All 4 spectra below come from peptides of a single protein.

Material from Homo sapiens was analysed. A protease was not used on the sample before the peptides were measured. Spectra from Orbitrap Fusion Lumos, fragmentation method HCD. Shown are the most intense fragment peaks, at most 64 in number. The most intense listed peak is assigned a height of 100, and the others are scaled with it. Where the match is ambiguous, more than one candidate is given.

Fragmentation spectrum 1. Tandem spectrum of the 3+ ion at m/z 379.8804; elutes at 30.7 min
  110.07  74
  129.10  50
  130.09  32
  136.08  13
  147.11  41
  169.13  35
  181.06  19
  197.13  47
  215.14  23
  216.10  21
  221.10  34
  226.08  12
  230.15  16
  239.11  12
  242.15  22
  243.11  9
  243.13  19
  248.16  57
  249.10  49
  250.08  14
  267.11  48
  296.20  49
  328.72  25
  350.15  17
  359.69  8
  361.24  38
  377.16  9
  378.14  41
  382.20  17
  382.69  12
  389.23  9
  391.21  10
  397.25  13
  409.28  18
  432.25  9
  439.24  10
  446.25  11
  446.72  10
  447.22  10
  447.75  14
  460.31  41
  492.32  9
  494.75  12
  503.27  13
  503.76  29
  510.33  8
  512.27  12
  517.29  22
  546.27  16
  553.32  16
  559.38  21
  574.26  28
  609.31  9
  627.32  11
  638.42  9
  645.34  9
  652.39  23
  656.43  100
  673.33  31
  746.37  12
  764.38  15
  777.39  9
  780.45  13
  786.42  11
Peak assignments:
- y6, 656.43
- H immonium, 110.07
- y2, 248.16
- y1-H2O, 129.10
- int. PVV, 296.20
- y1, 147.11
- y4, 460.31
- y3, 361.24
- y1-NH3, 130.09
- y6^2+, 328.72
- y9-NH3^2+, 517.29
- y5, 559.38
- b2, 216.10
- int. PVVL, 409.28
- y2-H2O, 230.15
- y7^2+, 397.25
- y6-H2O, 638.42
- b7, 777.39
- int. PVVLT, 510.33
Putative peptide: SQEHPVVLTK, near certain

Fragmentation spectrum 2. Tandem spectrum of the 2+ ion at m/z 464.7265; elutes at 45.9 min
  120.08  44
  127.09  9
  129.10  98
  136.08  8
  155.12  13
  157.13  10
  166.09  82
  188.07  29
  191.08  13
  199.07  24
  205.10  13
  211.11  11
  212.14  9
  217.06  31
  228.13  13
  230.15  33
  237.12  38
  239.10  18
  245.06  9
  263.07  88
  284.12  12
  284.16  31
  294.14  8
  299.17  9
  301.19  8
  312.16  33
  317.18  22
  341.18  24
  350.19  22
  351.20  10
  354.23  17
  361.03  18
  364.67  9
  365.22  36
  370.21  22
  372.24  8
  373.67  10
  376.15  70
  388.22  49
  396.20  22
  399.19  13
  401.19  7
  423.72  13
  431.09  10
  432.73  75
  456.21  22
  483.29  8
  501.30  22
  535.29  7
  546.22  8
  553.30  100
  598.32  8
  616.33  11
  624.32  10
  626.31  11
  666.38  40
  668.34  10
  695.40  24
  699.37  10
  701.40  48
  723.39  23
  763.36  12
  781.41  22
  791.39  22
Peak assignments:
- y5, 553.30
- b2, 263.07
- y1, 166.09
- precursor-CH4SO^2+, 432.73
- b3, 376.15
- int. STKA, 388.22
- F immonium, 120.08
- y6, 666.38
- y2, 237.12
- y3, 365.22
- b3-CH4SO, 312.16
- b2-CH4SO, 199.07
- y7, 781.41
- precursor-NH3^2+, 456.21
- int. STK, 317.18
- b4-CH4SO, 399.19
- b7, 763.36
- b7-CH4SO, 699.37
- b7-NH3^2+, 373.67
- b2-H2O, 245.06
- int. STK-H2O, 299.17
- b5-H2O, 546.22
- int. TKA, 301.19
- y5-H2O, 535.29
Putative peptide: M[Oxidation]DLSTKAF, near certain

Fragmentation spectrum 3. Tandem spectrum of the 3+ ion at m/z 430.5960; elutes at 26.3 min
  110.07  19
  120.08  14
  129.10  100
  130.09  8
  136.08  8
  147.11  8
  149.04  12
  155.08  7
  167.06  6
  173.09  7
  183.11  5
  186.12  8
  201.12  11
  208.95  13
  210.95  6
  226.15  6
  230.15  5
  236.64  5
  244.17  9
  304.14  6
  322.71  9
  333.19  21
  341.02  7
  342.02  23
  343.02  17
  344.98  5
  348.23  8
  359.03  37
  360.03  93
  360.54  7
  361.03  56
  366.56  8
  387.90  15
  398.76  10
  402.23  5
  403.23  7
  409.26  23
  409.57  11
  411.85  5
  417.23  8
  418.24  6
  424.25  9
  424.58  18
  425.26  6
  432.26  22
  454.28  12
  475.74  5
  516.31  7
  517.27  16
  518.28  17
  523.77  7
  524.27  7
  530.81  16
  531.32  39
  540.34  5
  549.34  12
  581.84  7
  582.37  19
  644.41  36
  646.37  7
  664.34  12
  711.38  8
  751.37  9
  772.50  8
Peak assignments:
- y1-H2O, 129.10
- y4, 531.32
- y5, 644.41
- precursor-CH4SO^3+, 409.26
- b5-CH4SO, 582.37
- b4, 518.28
- b4-CH4SO, 454.28
- y5^2+, 322.71
- y1, 147.11
- y1-NH3, 130.09
- b3, 417.23
- y6, 772.50
- b5, 646.37
- y3, 418.24
- b2, 304.14
Putative peptide: RM[Oxidation]LTKIIRDK, near certain

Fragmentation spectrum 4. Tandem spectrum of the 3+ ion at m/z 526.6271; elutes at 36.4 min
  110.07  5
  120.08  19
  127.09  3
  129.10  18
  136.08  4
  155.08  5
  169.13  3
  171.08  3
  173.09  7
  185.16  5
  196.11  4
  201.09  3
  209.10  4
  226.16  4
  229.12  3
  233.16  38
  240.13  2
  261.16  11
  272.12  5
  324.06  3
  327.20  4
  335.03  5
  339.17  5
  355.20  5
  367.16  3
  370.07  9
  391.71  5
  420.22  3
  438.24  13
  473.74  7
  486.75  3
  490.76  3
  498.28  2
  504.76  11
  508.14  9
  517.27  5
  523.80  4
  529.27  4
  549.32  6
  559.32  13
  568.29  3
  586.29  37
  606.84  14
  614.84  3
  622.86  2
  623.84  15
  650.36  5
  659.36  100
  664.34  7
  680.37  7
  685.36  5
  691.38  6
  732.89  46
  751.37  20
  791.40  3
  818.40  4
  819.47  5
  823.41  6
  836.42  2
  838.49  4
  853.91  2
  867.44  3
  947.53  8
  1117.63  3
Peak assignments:
- y12^2+, 659.36
- y13^2+, 732.89
- a2, 233.16
- F immonium, 120.08
- y11^2+, 623.84
- y10^2+, 559.32
- b2, 261.16
- y8, 947.53
- int. AE-CO, 173.09
- y6, 691.38
- y7, 819.47
- y12-H2O^2+, 650.36
- int. AEA, 272.12
- y9^2+, 523.80
- y11-H2O^2+, 614.84
- int. AE, 201.09
- y10, 1117.63
Putative peptide: LFAEAVQKSRKVDS, near certain

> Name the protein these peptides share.
Carbamoyl-phosphate synthase [ammonia], mitochondrial (CPS1, P31327).

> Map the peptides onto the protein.
RMLTKIIRDK (167-176), MDLSTKAF (607-614), SQEHPVVLTK (1159-1168), LFAEAVQKSRKVDS (1472-1485).

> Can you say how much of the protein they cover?
The sequence coverage is 42 of 1500 residues, equal to 3%.